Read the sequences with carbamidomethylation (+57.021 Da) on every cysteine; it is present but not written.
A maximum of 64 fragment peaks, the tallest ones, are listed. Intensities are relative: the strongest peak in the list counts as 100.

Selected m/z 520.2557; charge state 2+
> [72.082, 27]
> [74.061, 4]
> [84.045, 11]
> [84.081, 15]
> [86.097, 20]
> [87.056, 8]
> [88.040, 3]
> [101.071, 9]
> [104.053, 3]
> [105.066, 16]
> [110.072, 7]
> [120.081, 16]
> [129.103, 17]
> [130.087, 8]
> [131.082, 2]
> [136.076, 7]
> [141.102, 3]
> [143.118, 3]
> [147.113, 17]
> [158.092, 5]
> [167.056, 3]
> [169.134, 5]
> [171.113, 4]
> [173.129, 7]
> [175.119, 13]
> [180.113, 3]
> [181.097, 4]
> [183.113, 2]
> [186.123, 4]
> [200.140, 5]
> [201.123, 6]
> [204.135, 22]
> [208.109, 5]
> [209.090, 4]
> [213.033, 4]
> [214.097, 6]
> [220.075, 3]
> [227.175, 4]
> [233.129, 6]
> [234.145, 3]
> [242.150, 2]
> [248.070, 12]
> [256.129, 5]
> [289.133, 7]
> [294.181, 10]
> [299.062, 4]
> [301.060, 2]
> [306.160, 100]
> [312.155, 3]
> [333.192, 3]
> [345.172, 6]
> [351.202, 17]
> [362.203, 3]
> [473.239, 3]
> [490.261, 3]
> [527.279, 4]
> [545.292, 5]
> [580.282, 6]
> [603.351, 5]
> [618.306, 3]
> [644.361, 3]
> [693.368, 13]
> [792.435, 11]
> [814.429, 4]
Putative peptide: SCVLNQYR
Confidence: almost certain
Molecular formula: C43H70N14O14S
Matched intensity: 26%
Bonds covered: 4 of 7
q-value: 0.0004
Precursor neutral mass: 1038.497 Da
Order not shown by the fragments: S1-C2, N5-Y7
Annotation: {"72.082": "imm V", "84.045": "imm Q-NH3", "86.097": "imm L/I", "87.056": "imm N", "101.071": "imm Q", "136.076": "imm Y", "158.092": "y1-NH3+", "175.119": "y1+", "220.075": "a2+", "248.070": "b2+", "580.282": "y4+", "693.368": "y5+", "792.435": "y6+"}

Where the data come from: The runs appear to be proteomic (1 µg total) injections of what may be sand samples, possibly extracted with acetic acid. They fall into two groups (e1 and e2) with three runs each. Enzyme: trypsin. Precursor fragmentation: HCD.